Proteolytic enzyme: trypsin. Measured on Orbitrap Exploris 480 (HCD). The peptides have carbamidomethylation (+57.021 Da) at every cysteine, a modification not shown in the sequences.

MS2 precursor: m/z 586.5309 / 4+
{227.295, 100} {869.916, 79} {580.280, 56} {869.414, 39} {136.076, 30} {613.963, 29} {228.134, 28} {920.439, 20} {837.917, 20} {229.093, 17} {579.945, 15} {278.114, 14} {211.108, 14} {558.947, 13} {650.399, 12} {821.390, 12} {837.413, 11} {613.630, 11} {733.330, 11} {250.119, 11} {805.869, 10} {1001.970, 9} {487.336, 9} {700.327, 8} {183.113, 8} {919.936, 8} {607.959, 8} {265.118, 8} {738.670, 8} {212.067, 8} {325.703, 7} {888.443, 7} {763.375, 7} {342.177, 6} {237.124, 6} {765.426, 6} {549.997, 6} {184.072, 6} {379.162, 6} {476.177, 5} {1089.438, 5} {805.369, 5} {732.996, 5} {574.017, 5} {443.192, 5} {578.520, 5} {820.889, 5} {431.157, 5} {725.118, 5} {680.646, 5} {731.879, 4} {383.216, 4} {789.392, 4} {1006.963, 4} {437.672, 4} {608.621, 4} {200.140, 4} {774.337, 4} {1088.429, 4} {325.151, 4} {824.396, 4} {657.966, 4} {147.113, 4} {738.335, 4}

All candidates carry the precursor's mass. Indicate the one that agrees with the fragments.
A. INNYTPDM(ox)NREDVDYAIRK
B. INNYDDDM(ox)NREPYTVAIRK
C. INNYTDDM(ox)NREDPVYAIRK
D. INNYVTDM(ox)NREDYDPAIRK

It's A: INNYTPDM(ox)NREDVDYAIRK.

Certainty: confident
Peak assignments: Y immonium = 136.076, y1 = 147.113, a2 = 200.140, b2-NH3 = 211.108, b2 = 228.134, b3-NH3 = 325.151, y5++ = 325.703, b3 = 342.177, NYT internal = 379.162, y6++ = 383.216, y4 = 487.336, y14+++ = 579.945, y15+++ = 613.630, y5 = 650.399, y12++ = 763.375, y6 = 765.426, y13++ = 820.889, y14-CH4SO++ = 837.413, y14-CH4SO++ isotope = 837.917, y14++ = 869.414, y14++ isotope = 869.916, y15++ = 919.936